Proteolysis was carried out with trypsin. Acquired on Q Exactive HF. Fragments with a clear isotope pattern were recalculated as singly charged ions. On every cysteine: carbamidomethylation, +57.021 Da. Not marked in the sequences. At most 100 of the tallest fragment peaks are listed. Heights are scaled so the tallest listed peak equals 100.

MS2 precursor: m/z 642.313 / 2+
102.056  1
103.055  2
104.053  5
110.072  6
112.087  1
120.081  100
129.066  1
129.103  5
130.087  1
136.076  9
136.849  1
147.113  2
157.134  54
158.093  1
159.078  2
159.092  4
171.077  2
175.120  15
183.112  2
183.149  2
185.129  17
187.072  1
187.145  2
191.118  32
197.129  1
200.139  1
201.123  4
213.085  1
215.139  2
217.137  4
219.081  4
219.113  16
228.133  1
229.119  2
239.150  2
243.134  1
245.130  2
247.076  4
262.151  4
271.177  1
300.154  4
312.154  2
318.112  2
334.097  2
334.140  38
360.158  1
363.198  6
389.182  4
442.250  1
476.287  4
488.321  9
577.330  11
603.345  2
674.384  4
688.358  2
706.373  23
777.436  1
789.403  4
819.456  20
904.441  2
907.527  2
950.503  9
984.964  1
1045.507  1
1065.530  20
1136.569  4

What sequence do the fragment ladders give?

The neutral mass calculated from the precursor m/z 642.313 and charge 2+ is 1282.611 Da.

y series, C-terminal residue first, counted from water plus a proton (19.018):
y1 175.120: +156.102 = R
y2 262.151: +87.031 = S
y3 363.198: +101.047 = T
y4 476.287: +113.089 = L/I
y5 577.330: +101.043 = T
y6 706.373: +129.043 = E
y7 819.456: +113.083 = L/I
y8 950.503: +131.047 = M
y9 1065.530: +115.027 = D
y10 1136.569: +71.039 = A
Beyond the last y ion, up to the whole peptide (MH+): 147.05 = F

Starting from a proton (1.007), the b series reads from the N-terminus:
b2 219.113: +218.106 = a gap consistent with A + F
b3 334.140: +115.027 = D

The match is FADMLETLTSR (calculated mass 1282.623 Da). The masses do not tell L from I, so that choice is not read from the ladders.

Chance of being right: 0.90
Annotated peaks:
immonium F: 120.081
b3: 334.140
a2: 191.118
y6: 706.373
y7: 819.456
y9: 1065.530
b2: 219.113
y1: 175.120
y5: 577.330
y8: 950.503
y3: 363.198
immonium M: 104.053
y2: 262.151
y10: 1136.569
int DM: 247.076
int ML-CO: 217.137
y4: 476.287
int DM-CO: 219.081
int ADM: 318.112
y6-H2O: 688.358
int TL-CO: 187.145
int AD-CO: 159.078
int ML: 245.130
int TL: 215.139
int LE: 243.134
immonium E: 102.056
int DML: 360.158
immonium R-NH3: 112.087
int TL-H2O: 197.129
int AD: 187.072
y1-NH3: 158.093